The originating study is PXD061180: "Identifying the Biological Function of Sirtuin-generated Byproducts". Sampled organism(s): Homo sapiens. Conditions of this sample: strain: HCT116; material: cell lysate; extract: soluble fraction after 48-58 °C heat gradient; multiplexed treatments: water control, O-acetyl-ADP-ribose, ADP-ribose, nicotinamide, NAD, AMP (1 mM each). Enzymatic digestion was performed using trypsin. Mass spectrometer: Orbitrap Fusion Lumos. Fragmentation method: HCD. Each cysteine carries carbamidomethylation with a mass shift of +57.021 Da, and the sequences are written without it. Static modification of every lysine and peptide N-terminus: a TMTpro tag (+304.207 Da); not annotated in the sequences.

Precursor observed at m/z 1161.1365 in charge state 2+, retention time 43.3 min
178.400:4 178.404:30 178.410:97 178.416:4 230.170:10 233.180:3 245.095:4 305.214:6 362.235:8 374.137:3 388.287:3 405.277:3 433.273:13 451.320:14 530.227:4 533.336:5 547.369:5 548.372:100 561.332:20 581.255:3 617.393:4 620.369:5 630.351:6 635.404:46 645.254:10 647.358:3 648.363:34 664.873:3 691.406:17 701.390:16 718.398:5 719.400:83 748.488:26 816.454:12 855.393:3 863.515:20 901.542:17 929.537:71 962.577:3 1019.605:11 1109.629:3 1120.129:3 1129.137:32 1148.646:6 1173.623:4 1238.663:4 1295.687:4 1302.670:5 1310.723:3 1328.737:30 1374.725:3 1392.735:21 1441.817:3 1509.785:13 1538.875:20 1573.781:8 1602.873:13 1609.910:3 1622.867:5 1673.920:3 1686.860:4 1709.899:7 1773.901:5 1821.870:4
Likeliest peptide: GAQSAPLPM(ox)EGVDISPK - 0.99
Mods: oxidation on M9
Monoisotopic mass: 2320.2594 Da
Bond coverage: 16 of 16
Fragment matches: 245.095 is int PM(ox); 305.214 is intact tag; 362.235 is b1+; 374.137 is int PM(ox)E; 405.277 is a2+; 433.273 is b2+; 451.320 is y1+; 530.227 is int PM(ox)EGV; 533.336 is a3+; 548.372 is y2+; 561.332 is b3+; 617.393 is y3-H2O+; 620.369 is a4+; 630.351 is b4-H2O+; 635.404 is y3+; 645.254 is int PM(ox)EGVD; 648.363 is b4+; 691.406 is a5+; 701.390 is b5-H2O+; 719.400 is b5+; 748.488 is y4+; 816.454 is b6+; 863.515 is y5+; 901.542 is a7+; 929.537 is b7+; 962.577 is y6+; 1019.605 is y7+; 1109.629 is b9-CH4SO+; 1129.137 is parent-CH4SO++; 1148.646 is y8+; 1173.623 is b9+; 1238.663 is b10-CH4SO+; 1295.687 is y9+; 1302.670 is b10+; 1328.737 is y10-CH4SO+; 1374.725 is y10-H2O+; 1392.735 is y10+; 1441.817 is y11-CH4SO+; 1509.785 is b13-CH4SO+; 1538.875 is y12-CH4SO+; 1573.781 is b13+; 1602.873 is y12+; 1609.910 is y13-CH4SO+; 1622.867 is b14-CH4SO+; 1673.920 is y13+; 1686.860 is b14+; 1709.899 is b15-CH4SO+; 1773.901 is b15+